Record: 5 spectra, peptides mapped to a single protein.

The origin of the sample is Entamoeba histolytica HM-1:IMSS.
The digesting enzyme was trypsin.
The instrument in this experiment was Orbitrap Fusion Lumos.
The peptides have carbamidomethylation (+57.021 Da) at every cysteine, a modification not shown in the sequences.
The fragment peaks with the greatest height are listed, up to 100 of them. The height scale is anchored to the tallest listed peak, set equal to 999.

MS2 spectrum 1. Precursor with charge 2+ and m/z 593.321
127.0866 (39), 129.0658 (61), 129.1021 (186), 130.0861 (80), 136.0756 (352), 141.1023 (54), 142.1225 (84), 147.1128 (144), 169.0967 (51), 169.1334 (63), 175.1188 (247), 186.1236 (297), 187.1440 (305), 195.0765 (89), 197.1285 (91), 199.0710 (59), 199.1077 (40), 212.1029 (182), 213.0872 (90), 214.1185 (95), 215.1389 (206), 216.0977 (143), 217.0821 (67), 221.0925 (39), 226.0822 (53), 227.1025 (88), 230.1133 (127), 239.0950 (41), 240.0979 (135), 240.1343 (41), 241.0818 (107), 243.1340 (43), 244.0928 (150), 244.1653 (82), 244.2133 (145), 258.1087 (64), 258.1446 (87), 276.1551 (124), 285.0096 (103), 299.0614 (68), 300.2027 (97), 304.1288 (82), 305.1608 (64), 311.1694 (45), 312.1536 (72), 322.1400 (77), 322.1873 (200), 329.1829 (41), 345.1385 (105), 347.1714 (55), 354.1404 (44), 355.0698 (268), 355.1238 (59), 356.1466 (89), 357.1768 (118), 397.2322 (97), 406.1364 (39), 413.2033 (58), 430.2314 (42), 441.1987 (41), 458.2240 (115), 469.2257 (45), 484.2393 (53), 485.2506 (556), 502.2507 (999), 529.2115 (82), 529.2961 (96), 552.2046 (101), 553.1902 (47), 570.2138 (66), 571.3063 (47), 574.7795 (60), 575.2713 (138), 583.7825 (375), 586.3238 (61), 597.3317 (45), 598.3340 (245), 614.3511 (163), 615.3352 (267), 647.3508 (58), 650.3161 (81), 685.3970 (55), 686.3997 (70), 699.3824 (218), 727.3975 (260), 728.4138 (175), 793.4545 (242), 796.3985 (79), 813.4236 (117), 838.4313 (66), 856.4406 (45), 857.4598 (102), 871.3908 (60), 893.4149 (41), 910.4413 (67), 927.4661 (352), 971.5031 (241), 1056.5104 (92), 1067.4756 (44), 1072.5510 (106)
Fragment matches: {"147.1128": "y1 +K", "276.1551": "y2 +E", "502.2507": "y4 +PE", "615.3352": "y5 +I", "728.4138": "y6 +I", "857.4598": "y7 +E", "971.5031": "y8 +N", "1072.5510": "y9 +T", "215.1389": "b2 +IT", "329.1829": "b3 +N", "458.2240": "b4 +E", "571.3063": "b5 +I", "129.1021": "y1-H2O", "130.0861": "y1-NH3", "258.1446": "y2-H2O", "484.2393": "y4-H2O", "197.1285": "b2-H2O", "311.1694": "b3-H2O", "312.1536": "b3-NH3", "441.1987": "b4-NH3", "187.1440": "a2", "430.2314": "a4", "345.1385": "TNE internal", "356.1466": "PEE internal", "357.1768": "NEI internal", "469.2257": "IPEE internal"}
Candidate: ITNEIIPEEK
Probability correct: 0.99
Further peaks fit a co-eluting peptide: QENNTIYFR (2+, m/z 592.79): y1 175.1188, b2 258.1087, y2 322.1873, y3 485.2506, y4 598.3340, y5 699.3824, y6 813.4236, y7 927.4661, y8 1056.5104

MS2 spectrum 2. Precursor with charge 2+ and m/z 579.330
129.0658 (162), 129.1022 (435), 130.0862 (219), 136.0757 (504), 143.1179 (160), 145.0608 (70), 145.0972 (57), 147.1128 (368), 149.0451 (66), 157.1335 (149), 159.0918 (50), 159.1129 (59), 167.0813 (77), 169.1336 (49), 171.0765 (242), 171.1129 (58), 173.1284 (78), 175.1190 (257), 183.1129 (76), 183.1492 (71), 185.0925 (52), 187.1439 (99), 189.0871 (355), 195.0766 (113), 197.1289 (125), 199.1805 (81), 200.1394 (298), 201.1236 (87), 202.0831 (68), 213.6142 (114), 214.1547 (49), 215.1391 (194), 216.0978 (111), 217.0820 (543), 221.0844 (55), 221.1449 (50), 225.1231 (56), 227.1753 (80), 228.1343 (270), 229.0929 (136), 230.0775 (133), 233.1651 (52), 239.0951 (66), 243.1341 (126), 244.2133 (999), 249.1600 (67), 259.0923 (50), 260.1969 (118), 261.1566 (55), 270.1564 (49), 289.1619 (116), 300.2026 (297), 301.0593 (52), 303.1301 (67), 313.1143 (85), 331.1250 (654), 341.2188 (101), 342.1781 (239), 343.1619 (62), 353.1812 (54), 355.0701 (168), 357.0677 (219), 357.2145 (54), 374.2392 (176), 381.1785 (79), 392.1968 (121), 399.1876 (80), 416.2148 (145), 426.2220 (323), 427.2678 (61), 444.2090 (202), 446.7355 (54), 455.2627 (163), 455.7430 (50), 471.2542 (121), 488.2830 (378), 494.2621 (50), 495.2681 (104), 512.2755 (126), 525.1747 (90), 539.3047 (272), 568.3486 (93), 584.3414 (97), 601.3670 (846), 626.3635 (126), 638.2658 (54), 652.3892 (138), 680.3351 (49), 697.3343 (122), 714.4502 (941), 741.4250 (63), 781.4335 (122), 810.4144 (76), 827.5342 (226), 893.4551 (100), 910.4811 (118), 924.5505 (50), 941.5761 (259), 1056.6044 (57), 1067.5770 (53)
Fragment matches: {"147.1128": "y1 +K", "260.1969": "y2 +I", "374.2392": "y3 +N", "488.2830": "y4 +N", "601.3670": "y5 +L", "714.4502": "y6 +L", "827.5342": "y7 +L", "941.5761": "y8 +N", "1056.6044": "y9 +D", "217.0820": "b2 +TD", "331.1250": "b3 +N", "444.2090": "b4 +L", "129.1022": "y1-H2O", "130.0862": "y1-NH3", "357.2145": "y3-NH3", "471.2542": "y4-NH3", "584.3414": "y5-NH3", "924.5505": "y8-NH3", "313.1143": "b3-H2O", "189.0871": "a2", "303.1301": "a3", "416.2148": "a4", "341.2188": "NLL internal", "342.1781": "LNN internal", "343.1619": "DNL internal", "455.2627": "LLNN internal"}
Candidate: TDNLLLNNIK
Probability correct: 0.99
Further peaks fit a co-eluting peptide: EM[+15.9949]EHLENNM[+15.9949]ELEEILHNR (4+, m/z 578.76): y1 175.1190, y2 289.1619, y3 426.2220, y4 539.3047, y5 652.3892, y6 781.4335

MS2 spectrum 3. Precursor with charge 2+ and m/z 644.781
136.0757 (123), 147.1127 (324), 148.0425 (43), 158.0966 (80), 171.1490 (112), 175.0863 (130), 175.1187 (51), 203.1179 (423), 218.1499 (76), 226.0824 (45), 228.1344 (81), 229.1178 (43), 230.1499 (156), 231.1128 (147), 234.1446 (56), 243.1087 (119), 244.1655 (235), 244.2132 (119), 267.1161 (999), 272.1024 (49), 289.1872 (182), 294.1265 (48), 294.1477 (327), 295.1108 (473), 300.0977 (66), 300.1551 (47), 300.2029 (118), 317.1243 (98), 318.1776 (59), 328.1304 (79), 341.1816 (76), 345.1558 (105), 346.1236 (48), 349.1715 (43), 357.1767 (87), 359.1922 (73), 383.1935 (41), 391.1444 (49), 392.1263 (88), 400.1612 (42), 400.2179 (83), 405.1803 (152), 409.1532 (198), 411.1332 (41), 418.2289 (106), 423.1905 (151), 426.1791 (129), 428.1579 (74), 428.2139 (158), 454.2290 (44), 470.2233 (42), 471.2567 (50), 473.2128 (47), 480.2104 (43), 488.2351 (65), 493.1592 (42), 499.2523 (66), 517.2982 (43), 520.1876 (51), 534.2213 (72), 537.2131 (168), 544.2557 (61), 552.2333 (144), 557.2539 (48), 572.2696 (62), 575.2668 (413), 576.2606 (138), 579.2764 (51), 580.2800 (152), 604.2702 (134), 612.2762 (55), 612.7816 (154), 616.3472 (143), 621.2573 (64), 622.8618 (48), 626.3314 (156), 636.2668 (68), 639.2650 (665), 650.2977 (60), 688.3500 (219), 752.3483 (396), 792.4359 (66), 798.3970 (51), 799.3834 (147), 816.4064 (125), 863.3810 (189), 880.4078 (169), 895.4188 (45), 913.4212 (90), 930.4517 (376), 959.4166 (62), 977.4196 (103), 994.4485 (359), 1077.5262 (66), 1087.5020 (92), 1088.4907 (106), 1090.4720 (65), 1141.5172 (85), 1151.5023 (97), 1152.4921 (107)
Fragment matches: {"147.1127": "y1 +K", "294.1477": "y2 +M[+15.9949]", "423.1905": "y3 +E", "552.2333": "y4 +E", "639.2650": "y5 +S", "752.3483": "y6 +L", "880.4078": "y7 +Q", "994.4485": "y8 +N", "1141.5172": "y9 +F", "295.1108": "b2 +M[+15.9949]F", "409.1532": "b3 +N", "537.2131": "b4 +Q", "650.2977": "b5 +L", "230.1499": "y2-CH4SO", "359.1922": "y3-CH4SO", "405.1803": "y3-H2O", "488.2351": "y4-CH4SO", "534.2213": "y4-H2O", "575.2668": "y5-CH4SO", "621.2573": "y5-H2O", "688.3500": "y6-CH4SO", "816.4064": "y7-CH4SO", "863.3810": "y7-NH3", "930.4517": "y8-CH4SO", "1077.5262": "y9-CH4SO", "231.1128": "b2-CH4SO", "345.1558": "b3-CH4SO", "391.1444": "b3-H2O", "392.1263": "b3-NH3", "473.2128": "b4-CH4SO", "520.1876": "b4-NH3", "267.1161": "a2", "612.7816": "precursor-CH4SO(2+)", "636.2668": "precursor-NH3(2+)", "243.1087": "NQ internal", "346.1236": "SEE internal", "493.1592": "SEEM[+15.9949] internal"}
Candidate: M[+15.9949]FNQLSEEM[+15.9949]K
Probability correct: 0.99

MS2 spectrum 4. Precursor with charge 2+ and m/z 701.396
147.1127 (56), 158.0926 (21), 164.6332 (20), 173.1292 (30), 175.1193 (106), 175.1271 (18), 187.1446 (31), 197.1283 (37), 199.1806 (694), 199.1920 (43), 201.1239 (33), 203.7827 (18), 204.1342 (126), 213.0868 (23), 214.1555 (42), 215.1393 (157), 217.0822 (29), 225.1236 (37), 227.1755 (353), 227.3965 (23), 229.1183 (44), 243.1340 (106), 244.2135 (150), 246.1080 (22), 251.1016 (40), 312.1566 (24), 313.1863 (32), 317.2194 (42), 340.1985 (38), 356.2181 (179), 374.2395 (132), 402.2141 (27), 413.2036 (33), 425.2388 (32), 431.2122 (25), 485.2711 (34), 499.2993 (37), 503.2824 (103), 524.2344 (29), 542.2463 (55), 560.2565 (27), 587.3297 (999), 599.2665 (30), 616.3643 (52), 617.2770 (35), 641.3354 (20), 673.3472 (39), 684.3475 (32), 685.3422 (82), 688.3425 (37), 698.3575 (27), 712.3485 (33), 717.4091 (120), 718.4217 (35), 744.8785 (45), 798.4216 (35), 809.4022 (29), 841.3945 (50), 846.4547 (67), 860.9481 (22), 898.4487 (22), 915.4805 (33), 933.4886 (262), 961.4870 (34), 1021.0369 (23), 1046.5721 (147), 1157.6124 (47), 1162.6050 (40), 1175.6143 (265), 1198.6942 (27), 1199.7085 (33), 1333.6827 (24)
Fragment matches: {"147.1127": "y1 +K", "204.1342": "y2 +G", "317.2194": "y3 +I", "374.2395": "y4 +G", "503.2824": "y5 +E", "616.3643": "y6 +I", "717.4091": "y7 +T", "846.4547": "y8 +E", "933.4886": "y9 +S", "1046.5721": "y10 +L", "1175.6143": "y11 +E", "227.1755": "b2 +LI", "356.2181": "b3 +E", "485.2711": "y5-H2O", "915.4805": "y9-H2O", "1157.6124": "y11-H2O", "199.1806": "a2", "173.1292": "LS-CO internal", "187.1446": "TI-CO internal", "197.1283": "TI-H2O internal", "201.1239": "LS internal", "215.1393": "TI internal", "217.0822": "SE internal", "225.1236": "IE-H2O internal", "243.1340": "IE internal", "431.2122": "LSET internal"}
Candidate: LIELSETIEGIGK
Probability correct: 0.99

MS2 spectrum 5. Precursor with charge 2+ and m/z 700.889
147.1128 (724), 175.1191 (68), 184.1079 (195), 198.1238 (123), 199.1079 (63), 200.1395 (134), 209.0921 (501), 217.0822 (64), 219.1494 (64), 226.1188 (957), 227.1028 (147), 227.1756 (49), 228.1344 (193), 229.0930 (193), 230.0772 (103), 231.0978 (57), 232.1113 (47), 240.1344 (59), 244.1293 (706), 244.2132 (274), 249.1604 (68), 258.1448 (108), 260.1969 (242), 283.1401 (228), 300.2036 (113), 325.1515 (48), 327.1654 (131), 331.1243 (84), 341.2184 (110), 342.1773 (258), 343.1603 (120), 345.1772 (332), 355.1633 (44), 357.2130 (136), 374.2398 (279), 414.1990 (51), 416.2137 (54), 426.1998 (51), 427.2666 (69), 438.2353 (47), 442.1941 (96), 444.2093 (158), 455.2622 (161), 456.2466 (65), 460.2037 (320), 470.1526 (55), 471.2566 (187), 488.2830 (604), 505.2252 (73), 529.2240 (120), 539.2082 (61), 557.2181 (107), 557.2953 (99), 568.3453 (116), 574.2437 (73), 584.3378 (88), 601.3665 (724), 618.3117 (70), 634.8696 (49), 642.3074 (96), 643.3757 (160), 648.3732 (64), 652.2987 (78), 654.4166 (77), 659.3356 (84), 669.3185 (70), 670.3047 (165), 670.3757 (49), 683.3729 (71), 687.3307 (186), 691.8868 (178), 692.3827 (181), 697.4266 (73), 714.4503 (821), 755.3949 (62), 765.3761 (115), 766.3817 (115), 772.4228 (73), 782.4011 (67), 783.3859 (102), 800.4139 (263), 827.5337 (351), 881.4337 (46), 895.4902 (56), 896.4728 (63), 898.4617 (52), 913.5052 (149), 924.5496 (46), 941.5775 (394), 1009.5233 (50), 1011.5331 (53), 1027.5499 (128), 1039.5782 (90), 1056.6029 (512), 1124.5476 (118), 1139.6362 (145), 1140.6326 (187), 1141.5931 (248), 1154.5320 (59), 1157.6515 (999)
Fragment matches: {"147.1128": "y1 +K", "260.1969": "y2 +I", "374.2398": "y3 +N", "488.2830": "y4 +N", "601.3665": "y5 +L", "714.4503": "y6 +L", "827.5337": "y7 +L", "941.5775": "y8 +N", "1056.6029": "y9 +D", "1157.6515": "y10 +T", "643.3757": "y11(2+) +K", "244.1293": "b2 +DK", "345.1772": "b3 +T", "460.2037": "b4 +D", "574.2437": "b5 +N", "687.3307": "b6 +L", "800.4139": "b7 +L", "913.5052": "b8 +L", "1027.5499": "b9 +N", "1141.5931": "b10 +N", "357.2130": "y3-NH3", "471.2566": "y4-NH3", "584.3378": "y5-NH3", "697.4266": "y6-NH3", "924.5496": "y8-NH3", "1039.5782": "y9-NH3", "1139.6362": "y10-H2O", "1140.6326": "y10-NH3", "634.8696": "y11-NH3(2+)", "226.1188": "b2-H2O", "227.1028": "b2-NH3", "327.1654": "b3-H2O", "442.1941": "b4-H2O", "557.2181": "b5-NH3", "669.3185": "b6-H2O", "670.3047": "b6-NH3", "782.4011": "b7-H2O", "783.3859": "b7-NH3", "895.4902": "b8-H2O", "896.4728": "b8-NH3", "1009.5233": "b9-H2O", "1124.5476": "b10-NH3", "659.3356": "a6", "772.4228": "a7", "691.8868": "precursor-H2O(2+)", "692.3827": "precursor-NH3(2+)", "200.1395": "NL-CO internal", "217.0822": "TD internal", "227.1756": "LL internal", "228.1344": "NL internal", "229.0930": "NN internal", "230.0772": "DN internal", "331.1243": "TDN internal", "341.2184": "NLL internal", "342.1773": "LNN internal", "343.1603": "DNL internal", "444.2093": "TDNL internal", "455.2622": "LLNN internal", "456.2466": "DNLL internal"}
Candidate: DKTDNLLLNNIK
Probability correct: 0.99

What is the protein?
Uncharacterized protein (EHI_049680, C4LUG9).

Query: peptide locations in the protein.
LIELSETIEGIGK (48-60), MFNQLSEEMK (227-236), DKTDNLLLNNIK (283-294), TDNLLLNNIK (285-294), ITNEIIPEEK (800-809).

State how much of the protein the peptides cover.
Covered residues: 45/909 (5%).